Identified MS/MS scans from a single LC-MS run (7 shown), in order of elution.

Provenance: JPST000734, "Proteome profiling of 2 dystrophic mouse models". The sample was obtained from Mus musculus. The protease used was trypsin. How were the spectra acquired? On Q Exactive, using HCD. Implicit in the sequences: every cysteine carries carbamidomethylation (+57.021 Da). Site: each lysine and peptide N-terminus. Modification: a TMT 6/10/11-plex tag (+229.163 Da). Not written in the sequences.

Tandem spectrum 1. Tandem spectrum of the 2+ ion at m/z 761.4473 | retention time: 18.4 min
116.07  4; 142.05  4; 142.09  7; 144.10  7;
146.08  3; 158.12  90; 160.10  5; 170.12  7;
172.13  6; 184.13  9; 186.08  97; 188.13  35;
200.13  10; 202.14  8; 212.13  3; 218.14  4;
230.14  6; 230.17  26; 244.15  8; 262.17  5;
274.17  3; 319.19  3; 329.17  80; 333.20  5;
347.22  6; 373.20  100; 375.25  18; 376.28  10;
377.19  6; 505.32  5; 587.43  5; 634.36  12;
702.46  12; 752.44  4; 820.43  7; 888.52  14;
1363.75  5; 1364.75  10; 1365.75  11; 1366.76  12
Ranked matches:
1. KDADEEK [high]
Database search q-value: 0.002
Fragment ions:
116.07  4 [n/a]; 142.05  4 [n/a]; 142.09  7 [n/a]; 144.10  7 [n/a];
146.08  3 [n/a]; 158.12  90 [n/a]; 160.10  5 [n/a]; 170.12  7 [n/a];
172.13  6 [n/a]; 184.13  9 [n/a]; 186.08  97 [n/a]; 188.13  35 [n/a];
200.13  10 [n/a]; 202.14  8 [n/a]; 212.13  3 [n/a]; 218.14  4 [n/a];
230.14  6 [n/a]; 230.17  26 [tag ion]; 244.15  8 [n/a]; 262.17  5 [n/a];
274.17  3 [n/a]; 319.19  3 [n/a]; 329.17  80 [n/a]; 333.20  5 [n/a];
347.22  6 [n/a]; 373.20  100 [n/a]; 375.25  18 [n/a]; 376.28  10 [y1];
377.19  6 [n/a]; 505.32  5 [y2]; 587.43  5 [b1]; 634.36  12 [y3];
702.46  12 [b2]; 752.44  4 [precursor-H2O 2+]; 820.43  7 [y5]; 888.52  14 [b4];
1363.75  5 [n/a]; 1364.75  10 [n/a]; 1365.75  11 [n/a]; 1366.76  12 [n/a]

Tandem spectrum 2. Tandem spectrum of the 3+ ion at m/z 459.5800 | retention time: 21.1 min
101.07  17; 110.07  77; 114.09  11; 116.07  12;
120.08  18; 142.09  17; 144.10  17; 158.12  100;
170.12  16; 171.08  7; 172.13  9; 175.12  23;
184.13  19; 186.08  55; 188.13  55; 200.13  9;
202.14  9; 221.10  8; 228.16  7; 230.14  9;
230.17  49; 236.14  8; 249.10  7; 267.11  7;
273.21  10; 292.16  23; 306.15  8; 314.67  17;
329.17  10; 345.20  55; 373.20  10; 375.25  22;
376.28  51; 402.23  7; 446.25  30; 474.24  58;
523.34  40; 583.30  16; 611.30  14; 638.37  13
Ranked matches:
1. DEHQDFK [very high]
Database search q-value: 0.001
Fragment ions:
101.07  17 [imm. Q]; 110.07  77 [imm. H]; 114.09  11 [n/a]; 116.07  12 [n/a];
120.08  18 [imm. F]; 142.09  17 [n/a]; 144.10  17 [n/a]; 158.12  100 [n/a];
170.12  16 [n/a]; 171.08  7 [n/a]; 172.13  9 [n/a]; 175.12  23 [n/a];
184.13  19 [n/a]; 186.08  55 [n/a]; 188.13  55 [n/a]; 200.13  9 [n/a];
202.14  9 [n/a]; 221.10  8 [n/a]; 228.16  7 [n/a]; 230.14  9 [n/a];
230.17  49 [tag ion]; 236.14  8 [n/a]; 249.10  7 [EH-H2O internal]; 267.11  7 [EH internal];
273.21  10 [n/a]; 292.16  23 [n/a]; 306.15  8 [b3 2+]; 314.67  17 [n/a];
329.17  10 [n/a]; 345.20  55 [b1]; 373.20  10 [n/a]; 375.25  22 [n/a];
376.28  51 [y1]; 402.23  7 [n/a]; 446.25  30 [a2]; 474.24  58 [b2];
523.34  40 [y2]; 583.30  16 [a3]; 611.30  14 [b3]; 638.37  13 [y3]

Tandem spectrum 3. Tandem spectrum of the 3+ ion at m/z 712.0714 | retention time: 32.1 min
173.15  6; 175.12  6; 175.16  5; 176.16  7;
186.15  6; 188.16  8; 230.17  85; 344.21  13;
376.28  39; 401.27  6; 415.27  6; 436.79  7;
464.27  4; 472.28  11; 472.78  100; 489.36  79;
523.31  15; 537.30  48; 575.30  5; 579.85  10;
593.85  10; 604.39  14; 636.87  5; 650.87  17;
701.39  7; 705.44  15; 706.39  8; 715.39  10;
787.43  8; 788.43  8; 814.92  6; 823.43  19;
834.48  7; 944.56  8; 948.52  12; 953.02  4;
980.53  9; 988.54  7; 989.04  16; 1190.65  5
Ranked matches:
1. NQKDEINETDLK [very high]
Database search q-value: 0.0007
Fragment ions:
173.15  6 [n/a]; 175.12  6 [n/a]; 175.16  5 [n/a]; 176.16  7 [n/a];
186.15  6 [n/a]; 188.16  8 [n/a]; 230.17  85 [tag ion]; 344.21  13 [b1];
376.28  39 [y1]; 401.27  6 [n/a]; 415.27  6 [b3 2+]; 436.79  7 [n/a];
464.27  4 [b4-NH3 2+]; 472.28  11 [b2]; 472.78  100 [b4 2+]; 489.36  79 [y2];
523.31  15 [n/a]; 537.30  48 [b5 2+]; 575.30  5 [n/a]; 579.85  10 [n/a];
593.85  10 [b6 2+]; 604.39  14 [y3]; 636.87  5 [n/a]; 650.87  17 [b7 2+];
701.39  7 [n/a]; 705.44  15 [y4]; 706.39  8 [precursor-NH3 3+]; 715.39  10 [b8 2+];
787.43  8 [n/a]; 788.43  8 [n/a]; 814.92  6 [b10-NH3 2+]; 823.43  19 [b10 2+];
834.48  7 [y5]; 944.56  8 [b4]; 948.52  12 [y6]; 953.02  4 [n/a];
980.53  9 [n/a]; 988.54  7 [n/a]; 989.04  16 [n/a]; 1190.65  5 [y8]

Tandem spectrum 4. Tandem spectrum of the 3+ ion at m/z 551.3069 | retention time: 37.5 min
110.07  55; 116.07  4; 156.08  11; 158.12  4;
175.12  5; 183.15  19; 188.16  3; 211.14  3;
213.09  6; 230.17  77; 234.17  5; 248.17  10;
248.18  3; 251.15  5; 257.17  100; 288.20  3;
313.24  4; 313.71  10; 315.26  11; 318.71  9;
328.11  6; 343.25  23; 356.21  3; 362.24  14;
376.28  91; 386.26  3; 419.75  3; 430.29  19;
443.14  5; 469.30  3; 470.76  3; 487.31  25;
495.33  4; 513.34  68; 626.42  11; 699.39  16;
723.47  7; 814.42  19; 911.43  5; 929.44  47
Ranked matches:
1. LSGPDDDPLHK [very high]
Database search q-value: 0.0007
Fragment ions:
110.07  55 [imm. H]; 116.07  4 [n/a]; 156.08  11 [n/a]; 158.12  4 [n/a];
175.12  5 [n/a]; 183.15  19 [PL-CO internal]; 188.16  3 [n/a]; 211.14  3 [PL internal];
213.09  6 [PD internal]; 230.17  77 [tag ion]; 234.17  5 [n/a]; 248.17  10 [n/a];
248.18  3 [n/a]; 251.15  5 [LH internal]; 257.17  100 [y2 2+]; 288.20  3 [n/a];
313.24  4 [n/a]; 313.71  10 [y3 2+]; 315.26  11 [a1]; 318.71  9 [n/a];
328.11  6 [PDD internal]; 343.25  23 [b1]; 356.21  3 [n/a]; 362.24  14 [y4 2+];
376.28  91 [y1]; 386.26  3 [n/a]; 419.75  3 [y5 2+]; 430.29  19 [b2];
443.14  5 [PDDD internal]; 469.30  3 [b3-H2O]; 470.76  3 [n/a]; 487.31  25 [b3];
495.33  4 [y2-H2O]; 513.34  68 [y2]; 626.42  11 [y3]; 699.39  16 [b5];
723.47  7 [y4]; 814.42  19 [b6]; 911.43  5 [b7-H2O]; 929.44  47 [b7]

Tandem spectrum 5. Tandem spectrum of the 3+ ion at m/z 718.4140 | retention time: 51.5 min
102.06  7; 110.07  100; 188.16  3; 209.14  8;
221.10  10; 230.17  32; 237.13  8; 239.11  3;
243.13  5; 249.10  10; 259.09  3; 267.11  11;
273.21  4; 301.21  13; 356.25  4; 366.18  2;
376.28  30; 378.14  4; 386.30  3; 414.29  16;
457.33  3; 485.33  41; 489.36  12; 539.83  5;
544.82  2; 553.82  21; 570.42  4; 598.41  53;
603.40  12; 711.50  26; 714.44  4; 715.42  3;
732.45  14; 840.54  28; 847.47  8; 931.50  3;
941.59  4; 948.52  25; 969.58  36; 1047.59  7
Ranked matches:
1. ALAILEEHVTDENLK [very high]
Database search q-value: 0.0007
Fragment ions:
102.06  7 [imm. E]; 110.07  100 [imm. H]; 188.16  3 [n/a]; 209.14  8 [HV-CO internal];
221.10  10 [n/a]; 230.17  32 [tag ion]; 237.13  8 [HV internal]; 239.11  3 [EH-CO internal];
243.13  5 [LE internal]; 249.10  10 [EH-H2O internal]; 259.09  3 [EE internal]; 267.11  11 [EH internal];
273.21  4 [a1]; 301.21  13 [b1]; 356.25  4 [n/a]; 366.18  2 [EHV internal];
376.28  30 [y1]; 378.14  4 [n/a]; 386.30  3 [a2]; 414.29  16 [b2];
457.33  3 [a3]; 485.33  41 [b3]; 489.36  12 [y2]; 539.83  5 [n/a];
544.82  2 [b8-H2O 2+]; 553.82  21 [b8 2+]; 570.42  4 [a4]; 598.41  53 [b4];
603.40  12 [y3]; 711.50  26 [b5]; 714.44  4 [y4-H2O]; 715.42  3 [y4-NH3];
732.45  14 [y4]; 840.54  28 [b6]; 847.47  8 [y5]; 931.50  3 [y6-NH3];
941.59  4 [a7]; 948.52  25 [y6]; 969.58  36 [b7]; 1047.59  7 [y7]

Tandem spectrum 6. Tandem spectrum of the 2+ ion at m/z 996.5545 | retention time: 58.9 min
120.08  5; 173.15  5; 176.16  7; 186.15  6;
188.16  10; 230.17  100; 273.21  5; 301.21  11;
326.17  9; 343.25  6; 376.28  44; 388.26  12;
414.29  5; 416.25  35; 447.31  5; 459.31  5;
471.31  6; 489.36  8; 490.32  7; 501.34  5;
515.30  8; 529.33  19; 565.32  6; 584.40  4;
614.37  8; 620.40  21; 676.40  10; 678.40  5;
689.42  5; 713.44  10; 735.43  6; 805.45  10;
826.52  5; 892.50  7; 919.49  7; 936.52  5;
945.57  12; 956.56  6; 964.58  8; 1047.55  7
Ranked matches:
1. WLFENQPIDMIK [very high]
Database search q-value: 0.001
Fragment ions:
120.08  5 [imm. F]; 173.15  5 [n/a]; 176.16  7 [n/a]; 186.15  6 [n/a];
188.16  10 [n/a]; 230.17  100 [tag ion]; 273.21  5 [n/a]; 301.21  11 [n/a];
326.17  9 [PID internal]; 343.25  6 [n/a]; 376.28  44 [y1]; 388.26  12 [a1];
414.29  5 [n/a]; 416.25  35 [b1]; 447.31  5 [n/a]; 459.31  5 [n/a];
471.31  6 [n/a]; 489.36  8 [y2]; 490.32  7 [n/a]; 501.34  5 [a2];
515.30  8 [n/a]; 529.33  19 [b2]; 565.32  6 [n/a]; 584.40  4 [n/a];
614.37  8 [n/a]; 620.40  21 [y3]; 676.40  10 [b3]; 678.40  5 [n/a];
689.42  5 [n/a]; 713.44  10 [n/a]; 735.43  6 [y4]; 805.45  10 [b4];
826.52  5 [n/a]; 892.50  7 [n/a]; 919.49  7 [b5]; 936.52  5 [n/a];
945.57  12 [y6]; 956.56  6 [n/a]; 964.58  8 [n/a]; 1047.55  7 [b6]

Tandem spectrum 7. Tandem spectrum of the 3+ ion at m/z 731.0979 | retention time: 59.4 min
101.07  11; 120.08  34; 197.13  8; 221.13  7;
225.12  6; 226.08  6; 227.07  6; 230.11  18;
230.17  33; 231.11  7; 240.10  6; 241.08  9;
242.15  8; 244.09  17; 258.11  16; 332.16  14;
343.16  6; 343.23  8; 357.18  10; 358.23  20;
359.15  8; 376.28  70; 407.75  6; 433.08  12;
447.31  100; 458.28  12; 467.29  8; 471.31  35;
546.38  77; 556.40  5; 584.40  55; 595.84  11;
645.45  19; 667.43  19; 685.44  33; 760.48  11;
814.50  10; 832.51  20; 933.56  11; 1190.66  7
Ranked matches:
1. QLITFTQELQDVVAK [very high]
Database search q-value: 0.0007
Fragment ions:
101.07  11 [imm. Q]; 120.08  34 [imm. F]; 197.13  8 [n/a]; 221.13  7 [n/a];
225.12  6 [n/a]; 226.08  6 [n/a]; 227.07  6 [n/a]; 230.11  18 [TQ internal];
230.17  33 [tag ion]; 231.11  7 [n/a]; 240.10  6 [QE-H2O internal]; 241.08  9 [n/a];
242.15  8 [LQ internal]; 244.09  17 [QD internal]; 258.11  16 [QE internal]; 332.16  14 [n/a];
343.16  6 [QDV internal]; 343.23  8 [n/a]; 357.18  10 [LQD internal]; 358.23  20 [b1];
359.15  8 [TQE internal]; 376.28  70 [y1]; 407.75  6 [n/a]; 433.08  12 [n/a];
447.31  100 [y2]; 458.28  12 [n/a]; 467.29  8 [n/a]; 471.31  35 [b2];
546.38  77 [y3]; 556.40  5 [a3]; 584.40  55 [b3]; 595.84  11 [n/a];
645.45  19 [y4]; 667.43  19 [b4-H2O]; 685.44  33 [b4]; 760.48  11 [y5];
814.50  10 [b5-H2O]; 832.51  20 [b5]; 933.56  11 [b6]; 1190.66  7 [b8]